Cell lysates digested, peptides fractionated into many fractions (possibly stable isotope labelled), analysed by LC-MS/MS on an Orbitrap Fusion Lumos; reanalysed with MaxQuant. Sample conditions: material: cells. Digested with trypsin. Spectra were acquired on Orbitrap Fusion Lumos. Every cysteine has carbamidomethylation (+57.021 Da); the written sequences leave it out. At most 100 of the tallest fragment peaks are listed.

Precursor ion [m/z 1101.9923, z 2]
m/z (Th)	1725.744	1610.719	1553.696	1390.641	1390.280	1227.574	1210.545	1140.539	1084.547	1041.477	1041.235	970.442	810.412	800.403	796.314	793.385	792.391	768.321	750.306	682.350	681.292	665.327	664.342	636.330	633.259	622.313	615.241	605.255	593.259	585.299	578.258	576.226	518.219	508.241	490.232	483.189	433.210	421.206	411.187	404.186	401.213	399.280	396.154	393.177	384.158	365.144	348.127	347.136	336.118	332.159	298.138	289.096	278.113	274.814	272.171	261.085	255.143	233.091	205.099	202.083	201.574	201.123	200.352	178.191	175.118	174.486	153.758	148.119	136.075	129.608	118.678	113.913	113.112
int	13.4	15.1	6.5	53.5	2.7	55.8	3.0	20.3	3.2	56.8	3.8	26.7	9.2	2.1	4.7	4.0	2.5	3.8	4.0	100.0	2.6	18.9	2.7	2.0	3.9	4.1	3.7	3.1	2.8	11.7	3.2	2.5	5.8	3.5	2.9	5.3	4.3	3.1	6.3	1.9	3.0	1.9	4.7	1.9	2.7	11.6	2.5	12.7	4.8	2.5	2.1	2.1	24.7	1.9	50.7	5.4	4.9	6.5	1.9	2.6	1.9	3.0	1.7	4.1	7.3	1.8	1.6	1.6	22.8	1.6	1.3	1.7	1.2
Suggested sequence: YNSLDGYYSVACQPPSEPR
Estimated probability: 99%
Modifications: only the fixed ones
Molecular formula: C96H139N25O33S
Monoisotopic mass: 2201.9688 Da
Precursor mass error: +0.6 ppm
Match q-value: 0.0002
Order taken from the database: Y1-N2, P15-S16
What each peak is:
| m/z | ion |
|---|---|
| 175.118 | y1 |
| 272.171 | y2 |
| 401.213 | y3 |
| 585.299 | y5 |
| 682.350 | y6 |
| 810.412 | y7 |
| 970.442 | y8 |
| 1041.477 | y9 |
| 1140.539 | y10 |
| 1227.574 | y11 |
| 1390.641 | y12 |
| 1553.696 | y13 |
| 1610.719 | y14 |
| 1725.744 | y15 |
| 278.113 | b2 |
| 365.144 | b3 |
| 593.259 | b5 |
| 255.143 | y2-NH3 |
| 664.342 | y6-H2O |
| 665.327 | y6-NH3 |
| 792.391 | y7-H2O |
| 793.385 | y7-NH3 |
| 1210.545 | y11-NH3 |
| 261.085 | b2-NH3 |
| 347.136 | b3-H2O |
| 576.226 | b5-NH3 |
| 633.259 | b6-NH3 |
| 796.314 | b7-NH3 |
| 201.123 | int SL |
| 202.083 | int NS |
| 289.096 | int CQ |
| 336.118 | int DGY |
| 411.187 | int PPSE |
| 421.206 | int YSVA |
| 508.241 | int PPSEP |
| 136.075 | Y immonium |